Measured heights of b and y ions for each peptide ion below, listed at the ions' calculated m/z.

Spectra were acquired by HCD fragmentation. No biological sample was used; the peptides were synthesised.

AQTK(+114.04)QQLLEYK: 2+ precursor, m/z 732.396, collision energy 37
* 147.1128 ... 73 y1
* 200.1030 ... 44 b2
* 301.1506 ... 15 b3
* 310.1761 ... 100 y2
* 439.2187 ... 41 y3
* 552.3028 ... 38 y4
* 665.3868 ... 21 y5
* 793.4454 ... 26 y6
* 921.5040 ... 21 y7
* 1264.6896 ... 23 y9

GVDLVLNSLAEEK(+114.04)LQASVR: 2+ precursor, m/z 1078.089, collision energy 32
* 175.1190 ... 23 y1
* 272.1241 ... 79 b3
* 361.2194 ... 27 y3
* 385.2082 ... 85 b4
* 432.2565 ... 27 y4
* 484.2766 ... 37 b5
* 560.3151 ... 25 y5
* 673.3992 ... 30 y6
* 722.8914 ... 14 y12^2
* 798.4356 ... 13 b8
* 915.5370 ... 39 y7
* 1044.5796 ... 36 y8
* 1173.6222 ... 60 y9
* 1244.6593 ... 100 y10
* 1357.7434 ... 23 y11
* 1444.7754 ... 65 y12
* 1558.8184 ... 79 y13
* 1671.9025 ... 70 y14

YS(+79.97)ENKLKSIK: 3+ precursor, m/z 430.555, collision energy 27
* 147.1128 ... 100 y1
* 260.1969 ... 21 y2
* 294.7076 ... 16 y5^2
* 331.0690 ... 9 b2
* 347.2289 ... 65 y3
* 358.7551 ... 5 y6^2
* 415.7766 ... 67 y7^2
* 475.3239 ... 65 y4
* 480.2979 ... 25 y8^2
* 563.7970 ... 36 y9^2
* 588.4079 ... 65 y5
* 716.5029 ... 19 y6
* 830.5458 ... 13 y7

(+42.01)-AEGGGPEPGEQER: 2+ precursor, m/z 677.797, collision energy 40
* 175.1190 ... 25 y1
* 243.0975 ... 16 b2
* 300.1190 ... 22 b3
* 304.1616 ... 5 y2
* 357.1405 ... 10 b4
* 358.1721 ... 8 y6^2
* 414.1619 ... 2 b5
* 432.2201 ... 13 y3
* 561.2627 ... 3 y4
* 618.2842 ... 12 y5
* 715.3369 ... 100 y6
* 844.3795 ... 5 y7
* 941.4323 ... 13 y8
* 998.4537 ... 6 y9
* 1055.4752 ... 4 y10
* 1112.4967 ... 5 y11

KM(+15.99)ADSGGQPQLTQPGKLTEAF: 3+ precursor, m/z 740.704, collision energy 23
* 166.0863 ... 36 y1
* 237.1234 ... 23 y2
* 366.1660 ... 4 y3
* 396.1713 ... 8 b8^2
* 431.7371 ... 17 y8^2
* 444.6976 ... 4 b9^2
* 462.2017 ... 4 b4
* 467.2137 ... 2 y4
* 508.7269 ... 34 b10^2
* 546.2902 ... 4 y10^2
* 565.2690 ... 40 b11^2
* 580.2977 ... 2 y5
* 615.7928 ... 26 b12^2
* 663.2767 ... 6 b7
* 679.8221 ... 36 b13^2
* 708.3926 ... 2 y6
* 715.3879 ... 32 y13^2
* 728.3484 ... 4 b14^2
* 765.4141 ... 4 y7
* 791.3352 ... 74 b8
* 820.9067 ... 4 b16^2
* 862.4669 ... 100 y8
* 877.4487 ... 13 b17^2
* 927.9725 ... 11 b18^2
* 937.4681 ... 2 y18^2
* 990.5255 ... 9 y9
* 992.4938 ... 38 b19^2
* 1016.4466 ... 11 b10
* 1028.0125 ... 21 b20^2
* 1046.5044 ... 2 y20^2
* 1091.5731 ... 19 y10
* 1129.5306 ... 8 b11
* 1204.6572 ... 6 y11
* 1230.5784 ... 4 b12
* 1358.6368 ... 4 b13

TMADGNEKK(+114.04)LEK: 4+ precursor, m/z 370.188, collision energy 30
* 147.1128 ... 64 y1
* 233.0954 ... 30 b2
* 276.1554 ... 26 y2
* 389.2395 ... 34 y3
* 501.7826 ... 100 y7^2
* 530.2933 ... 58 y8^2
* 587.8068 ... 90 y9^2
* 623.3253 ... 24 y10^2
* 631.3774 ... 24 y4
* 759.4723 ... 22 y5
* 888.5149 ... 17 y6

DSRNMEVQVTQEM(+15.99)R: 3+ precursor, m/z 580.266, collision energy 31
* 175.1190 ... 5 y1
* 290.1314 ... 2 y4^2
* 302.6290 ... 2 b5^2
* 322.1544 ... 7 y2
* 340.6552 ... 8 y5^2
* 359.1674 ... 2 b3
* 367.1503 ... 16 b6^2
* 390.1895 ... 2 y6^2
* 416.6845 ... 11 b7^2
* 451.1969 ... 15 y3
* 473.2103 ... 5 b4
* 480.7138 ... 6 b8^2
* 530.2480 ... 3 b9^2
* 579.2555 ... 24 y4
* 604.2508 ... 18 b5
* 680.3032 ... 68 y5
* 733.2933 ... 100 b6
* 779.3716 ... 40 y6
* 832.3618 ... 47 b7
* 907.4302 ... 15 y7
* 960.4203 ... 41 b8
* 1006.4986 ... 2 y8
* 1059.4888 ... 5 b9

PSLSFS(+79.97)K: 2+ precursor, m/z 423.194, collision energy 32
* 147.1128 ... 56 y1
* 185.0921 ... 100 b2
* 298.1761 ... 15 b3
* 314.1112 ... 3 y2
* 385.2082 ... 21 b4
* 532.2766 ... 8 b5
* 748.3277 ... 7 y6

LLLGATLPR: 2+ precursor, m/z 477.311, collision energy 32
* 175.1190 ... 2 y1
* 227.1754 ... 46 b2
* 272.1717 ... 7 y2
* 340.2595 ... 1 b3
* 364.2267 ... 2 y7^2
* 385.2558 ... 4 y3
* 486.3035 ... 14 y4
* 557.3406 ... 14 y5
* 614.3621 ... 84 y6
* 727.4461 ... 100 y7
* 840.5302 ... 7 y8

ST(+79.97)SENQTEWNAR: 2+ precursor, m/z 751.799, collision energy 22
* 175.1190 ... 21 y1
* 246.1561 ... 24 y2
* 269.0533 ... 16 b2
* 360.1990 ... 48 y3
* 485.1279 ... 20 b4
* 546.2783 ... 92 y4
* 599.1708 ... 12 b5
* 617.7760 ... 18 y10^2
* 675.3209 ... 54 y5
* 727.2294 ... 26 b6
* 776.3686 ... 100 y6
* 828.2771 ... 6 b7
* 904.4272 ... 36 y7
* 957.3197 ... 11 b8
* 1018.4701 ... 60 y8
* 1143.3990 ... 7 b9
* 1147.5127 ... 14 y9
* 1234.5447 ... 18 y10
* 1257.4419 ... 6 b10